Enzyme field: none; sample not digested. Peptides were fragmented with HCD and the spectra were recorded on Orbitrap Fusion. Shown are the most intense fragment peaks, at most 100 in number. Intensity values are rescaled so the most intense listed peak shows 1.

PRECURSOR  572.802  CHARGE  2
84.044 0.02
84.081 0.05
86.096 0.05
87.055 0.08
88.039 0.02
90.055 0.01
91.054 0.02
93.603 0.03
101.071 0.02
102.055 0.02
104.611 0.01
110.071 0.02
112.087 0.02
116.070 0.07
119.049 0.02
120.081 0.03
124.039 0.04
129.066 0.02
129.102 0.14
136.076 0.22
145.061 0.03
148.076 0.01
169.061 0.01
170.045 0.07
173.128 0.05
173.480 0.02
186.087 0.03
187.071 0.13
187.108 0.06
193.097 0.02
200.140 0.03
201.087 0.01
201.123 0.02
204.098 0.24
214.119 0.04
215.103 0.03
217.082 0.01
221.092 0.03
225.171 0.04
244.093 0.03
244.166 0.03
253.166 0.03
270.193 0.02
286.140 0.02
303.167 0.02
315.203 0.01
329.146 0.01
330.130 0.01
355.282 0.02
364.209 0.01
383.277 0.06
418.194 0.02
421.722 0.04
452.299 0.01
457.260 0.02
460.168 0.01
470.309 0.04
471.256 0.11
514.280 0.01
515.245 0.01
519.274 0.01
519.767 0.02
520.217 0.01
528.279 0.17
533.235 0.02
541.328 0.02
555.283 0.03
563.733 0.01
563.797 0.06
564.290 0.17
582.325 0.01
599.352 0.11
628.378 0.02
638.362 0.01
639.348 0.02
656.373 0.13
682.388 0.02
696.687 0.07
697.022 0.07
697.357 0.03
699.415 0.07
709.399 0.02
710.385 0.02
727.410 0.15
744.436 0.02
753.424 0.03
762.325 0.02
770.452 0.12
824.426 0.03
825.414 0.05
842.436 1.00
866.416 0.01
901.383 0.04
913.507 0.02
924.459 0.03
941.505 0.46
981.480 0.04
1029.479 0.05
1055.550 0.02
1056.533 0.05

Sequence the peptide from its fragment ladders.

Precursor m/z 572.802, charge 2+, neutral mass 1143.589 Da.

The y ladder begins at 19.018 (water plus a proton) and is read from the C-terminus:
y1 90.055: +71.037 = A
y2 204.098: +114.043 = N
y3 303.167: +99.069 = V
y4 418.194: +115.027 = D
y(n) 762.325: +344.131 = residues left unassigned
Step from the last y ion to MH+: 382.27 = residues left unassigned

b ladder from the N-terminus, baseline proton = 1.007:
b2 270.193: +269.186 = a gap, perhaps L/I + R
b3 383.277: +113.084 = L/I
b4 470.309: +87.032 = S
b5 599.352: +129.043 = E
b6 656.373: +57.021 = G
b7 727.410: +71.037 = A
b8 842.436: +115.026 = D
b9 941.505: +99.069 = V
b10 1055.550: +114.045 = N
Delta (MH+ - H2O - last b): 71.04 = A

Together the steps give [269.186]LSEGADVNA, with each open stretch written as its mass. Each L may be isoleucine.

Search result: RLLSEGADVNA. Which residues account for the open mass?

RL weighs 269.185, for the gap of 269.186.
Its calculated mass is 1143.588 Da, and the precursor gives 1143.589.

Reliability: very strong, 99%
Ions assigned:
84.04: imm. E-H2O
86.10: imm. L/I
87.06: imm. N
88.04: imm. D
90.06: y1+
101.07: internal GA-CO
102.06: imm. E
112.09: imm. R-NH3
129.07: internal GA
173.13: internal LS-CO
186.09: y2-H2O+
187.07: y2-NH3+
187.11: internal DV-CO
201.12: internal LS
204.10: y2+
214.12: internal VN
215.10: internal DV
217.08: internal SE
244.09: internal GAD
253.17: b2-NH3+
270.19: b2+
286.14: y3-NH3+
303.17: y3+
329.15: internal DVN
355.28: a3+
364.21: b7++
383.28: b3+
418.19: y4+
421.72: b8++
452.30: b4-H2O+
470.31: b4+
471.26: b9++
519.27: b10-H2O++
519.77: b10-NH3++
528.28: b10++
563.80: prec-H2O++
564.29: prec-NH3++
582.33: b5-NH3+
599.35: b5+
628.38: a6+
638.36: b6-H2O+
639.35: b6-NH3+
656.37: b6+
699.42: a7+
709.40: b7-H2O+
710.39: b7-NH3+
727.41: b7+
762.33: y8+
824.43: b8-H2O+
825.41: b8-NH3+
842.44: b8+
913.51: a9+
941.51: b9+
1055.55: b10+